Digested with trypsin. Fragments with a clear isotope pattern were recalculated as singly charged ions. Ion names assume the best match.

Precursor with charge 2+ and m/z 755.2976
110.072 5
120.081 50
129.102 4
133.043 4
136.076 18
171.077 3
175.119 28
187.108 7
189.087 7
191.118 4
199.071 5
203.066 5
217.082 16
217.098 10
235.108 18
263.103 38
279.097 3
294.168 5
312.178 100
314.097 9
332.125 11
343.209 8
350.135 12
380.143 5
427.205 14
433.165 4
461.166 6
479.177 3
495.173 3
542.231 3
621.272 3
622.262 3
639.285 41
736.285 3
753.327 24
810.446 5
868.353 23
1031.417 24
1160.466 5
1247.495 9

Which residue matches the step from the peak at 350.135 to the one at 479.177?
They sit 129.042 apart, and that matches glutamate (E) (residue mass 129.043).

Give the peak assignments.
175.119 [y1+ +R]; 312.178 [y2+ +H]; 427.205 [y3+ +D]; 542.231 [y4+ +D]; 639.285 [y5+ +P]; 753.327 [y6+ +N]; 868.353 [y7+ +D]; 1031.417 [y8+ +Y]; 1160.466 [y9+ +E]; 1247.495 [y10+ +S]; 263.103 [b2+ +FD]; 350.135 [b3+ +S]; 479.177 [b4+ +E]; 294.168 [y2-H2O+]; 621.272 [y5-H2O+]; 622.262 [y5-NH3+]; 332.125 [b3-H2O+]; 461.166 [b4-H2O+]; 235.108 [a2+]; 189.087 [int(SE-CO)]; 199.071 [int(SE-H2O)]; 203.066 [int(DS)]; 217.082 [int(SE)]; 279.097 [int(YD)]; 380.143 [int(SEY)]; 495.173 [int(DSEY)]; 110.072 [imm H]; 120.081 [imm F]; 136.076 [imm Y]

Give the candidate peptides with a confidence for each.
FDSEYDNPDDHR [0.99]